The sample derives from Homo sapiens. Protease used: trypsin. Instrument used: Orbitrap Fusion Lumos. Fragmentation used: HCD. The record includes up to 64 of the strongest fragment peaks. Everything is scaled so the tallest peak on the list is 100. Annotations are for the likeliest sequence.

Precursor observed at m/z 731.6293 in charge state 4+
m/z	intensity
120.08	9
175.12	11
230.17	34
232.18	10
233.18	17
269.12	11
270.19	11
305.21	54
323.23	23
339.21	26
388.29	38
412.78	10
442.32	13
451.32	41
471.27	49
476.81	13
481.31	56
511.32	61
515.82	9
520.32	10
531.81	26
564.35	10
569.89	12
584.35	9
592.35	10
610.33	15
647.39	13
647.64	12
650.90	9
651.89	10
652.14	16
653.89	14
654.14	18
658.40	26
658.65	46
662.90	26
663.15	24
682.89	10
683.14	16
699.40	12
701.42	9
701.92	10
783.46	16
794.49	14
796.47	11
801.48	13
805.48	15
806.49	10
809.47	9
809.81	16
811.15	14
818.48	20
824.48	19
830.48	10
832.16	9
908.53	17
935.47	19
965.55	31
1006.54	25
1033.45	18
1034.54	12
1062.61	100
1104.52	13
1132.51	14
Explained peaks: 451.32 = y1 | 481.31 = y6(2+) | 412.78 = b2(2+) | 476.81 = b3(2+) | 515.82 = y7-H3PO4(2+) | 511.32 = b4-H3PO4(2+) | 305.21 = whole tag
Possible sequences:
- [+304.2071]-SK[+304.2071]QS[+79.9663]PIST[+79.9663]PTS[+79.9663]PGSLRK[+304.2071]: 20%
- [+304.2071]-SK[+304.2071]QS[+79.9663]PIS[+79.9663]TPTS[+79.9663]PGSLRK[+304.2071]: 5%
- [+304.2071]-SK[+304.2071]QS[+79.9663]PISTPT[+79.9663]S[+79.9663]PGSLRK[+304.2071]: 5%
- anything else: 70%
Too few site-determining ions to place the modification firmly.
Neutral mass: 2922.488 Da